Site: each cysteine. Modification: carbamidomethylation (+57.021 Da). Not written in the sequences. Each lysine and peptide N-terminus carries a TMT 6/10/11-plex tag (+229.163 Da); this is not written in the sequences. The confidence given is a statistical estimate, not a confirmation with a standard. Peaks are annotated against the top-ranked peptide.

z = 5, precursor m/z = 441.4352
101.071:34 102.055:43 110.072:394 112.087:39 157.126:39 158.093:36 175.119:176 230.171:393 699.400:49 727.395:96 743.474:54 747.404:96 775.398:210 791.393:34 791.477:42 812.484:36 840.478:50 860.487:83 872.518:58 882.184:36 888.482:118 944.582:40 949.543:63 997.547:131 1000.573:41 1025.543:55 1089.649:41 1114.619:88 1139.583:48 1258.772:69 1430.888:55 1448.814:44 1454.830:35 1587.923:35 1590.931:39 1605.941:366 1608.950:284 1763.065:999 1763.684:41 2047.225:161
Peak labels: 110.07 is immonium H; 230.17 is whole tag; 775.40 is b(4); 175.12 is y(1); 997.55 is a(6); 888.48 is b(5); 747.40 is a(4); 1114.62 is y(7)-CH4SO; 860.49 is a(5); 872.52 is y(5)-CH4SO; 1025.54 is b(6); 743.47 is y(4)-CH4SO; 1139.58 is b(7); 102.06 is immonium E; 1000.57 is y(6)-CH4SO; 112.09 is immonium R-NH3; 158.09 is y(1)-NH3; 101.07 is immonium Q
Matches: {"RMEELHNQEM[+15.9949]QKR": "highly likely, 90%"}
Formula: C85[13C]8H157N27[15N]2O28S2
Theoretical neutral mass: 2202.1403 Da
Explained intensity: 44%
Source protein: Splicing factor, proline- and glutamine-rich (SFPQ, P23246)
Position in protein: 548-560
Protein's organism: Homo sapiens
Order not shown by the fragments: R1-E4, Q8-K12

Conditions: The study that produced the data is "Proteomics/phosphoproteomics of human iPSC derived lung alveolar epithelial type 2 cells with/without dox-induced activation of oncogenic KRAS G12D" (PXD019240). Material from Homo sapiens was analysed. The peptides come from proteins digested with trypsin. Acquisition instrument: Q Exactive HF-X. Multiply charged fragments may be listed at their singly charged m/z, since the data were charge-deconvoluted.